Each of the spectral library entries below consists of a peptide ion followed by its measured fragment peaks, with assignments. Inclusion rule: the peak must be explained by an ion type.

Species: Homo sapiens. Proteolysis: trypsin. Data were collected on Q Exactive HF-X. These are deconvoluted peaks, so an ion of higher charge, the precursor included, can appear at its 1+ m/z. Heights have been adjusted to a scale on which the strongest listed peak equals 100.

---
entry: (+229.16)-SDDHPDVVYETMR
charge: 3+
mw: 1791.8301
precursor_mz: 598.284
mzs: [102.055,104.053,110.071,112.087,136.076,158.092,175.119,185.092,187.108,199.144,205.101,213.087,215.102,225.098,230.170,233.095,235.119,253.093,289.133,293.113,306.159,312.157,317.201,376.150,390.180,394.160,407.207,411.223,432.229,439.696,536.249,547.256,547.769,656.320,666.304,682.286,684.314,699.312,798.380,896.394,897.448,995.462,1012.476,1386.629]
intensities: [4,2,62,2,10,5,22,11,2,1,2,42,2,2,22,2,2,4,4,4,2,21,2,2,5,3,10,3,17,2,7,100,2,29,4,2,38,31,26,51,20,9,19,2]
annotation: ["immonium E","immonium M","immonium H","immonium R-NH3","immonium Y","y1-NH3","y1","int PD-CO","int DV-CO","int VV","int TM-CO","int PD","int DV","int DH-CO","tag ion","int TM","int HP","int DH","y2-NH3","int YE","y2","int PDV","b1","int YET-H2O","y3-NH3","int YET","y3","int PDVV","b2","b6-H2O 2+","y4","b3","b8 2+","a4","b4-H2O","y5-NH3","b4","y5","y6","b6","y7","b7","y8","b10"]
Match confidence: 0.99

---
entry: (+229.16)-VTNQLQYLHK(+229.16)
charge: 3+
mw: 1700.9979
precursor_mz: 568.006
mzs: [101.071,110.071,136.076,230.170,329.238,359.249,376.276,430.286,513.334,544.330,626.419,644.392,672.388,785.472,789.482,913.530]
intensities: [6,31,39,36,3,2,100,3,20,5,4,3,12,5,3,4]
annotation: ["immonium Q","immonium H","immonium Y","tag ion","b1","y1-NH3","y1","b2","y2","b3","y3","a4","b4","b5","y4","b6"]
Match confidence: 0.99

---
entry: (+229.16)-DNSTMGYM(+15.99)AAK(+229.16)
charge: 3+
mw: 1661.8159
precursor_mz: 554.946
mzs: [104.053,136.076,230.170,345.196,376.275,447.312,459.240,518.276,518.349,546.271,601.386,619.323,629.308,647.319,665.382,750.362,760.348,778.359,821.469,835.380,970.450,998.443]
intensities: [18,100,93,6,74,65,7,4,77,15,33,10,18,41,8,7,4,21,5,75,5,16]
annotation: ["immonium M","immonium Y","tag ion","b1","y1","y2","b2","a3","y3","b3","y4-CH4SO","a4","b4-H2O","b4","y4","a5","b5-H2O","b5","y6-CH4SO","b6","a7","b7"]
Match confidence: 0.99

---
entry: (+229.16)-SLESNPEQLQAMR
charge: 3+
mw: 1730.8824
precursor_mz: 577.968
mzs: [101.071,102.055,104.053,112.087,158.092,175.119,199.108,202.082,212.103,227.102,230.170,242.150,289.133,289.207,306.159,317.202,355.161,360.170,377.196,402.292,430.286,487.248,488.227,505.255,531.333,559.329,618.337,628.351,646.361,729.369,732.410,742.392,743.377,746.397,760.403,857.428,875.439,972.494,986.499]
intensities: [18,17,6,5,15,68,27,5,5,34,71,10,10,6,8,30,18,5,24,11,46,4,6,35,11,65,50,29,47,17,26,9,19,82,100,28,29,27,4]
annotation: ["immonium Q","immonium E","immonium M","immonium R-NH3","y1-NH3","y1","int PE-CO","int SN","int NP","int PE","tag ion","int QL","y2-NH3","a1","y2","b1","int PEQ","y3-NH3","y3","a2","b2","y4-H2O","y4-NH3","y4","a3","b3","y5","b4-H2O","b4","y6-NH3","a5","b5-H2O","b5-NH3","y6","b5","y7-H2O","y7","y8","b7"]
Match confidence: 0.99

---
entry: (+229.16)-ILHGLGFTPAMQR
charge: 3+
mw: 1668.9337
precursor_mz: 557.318
mzs: [101.071,104.053,110.071,112.087,120.081,158.093,169.097,171.113,175.119,230.170,315.259,343.254,428.344,456.339,505.256,565.403,585.281,593.398,602.308,622.425,650.419,703.356,735.508,763.504,820.525,850.425,907.445,1020.529,1050.637,1077.550]
intensities: [6,7,100,5,19,5,5,3,26,62,12,49,4,54,6,17,6,56,51,4,67,7,16,5,30,4,21,4,4,7]
annotation: ["immonium Q","immonium M","immonium H","immonium R-NH3","immonium F","y1-NH3","int PA","int GL","y1","tag ion","a1","b1","a2","b2","y4","a3","y5-NH3","b3","y5","a4","b4","y6","a5","b5","b6","y7","y8","y9","b8-H2O","y10"]
Match confidence: 0.99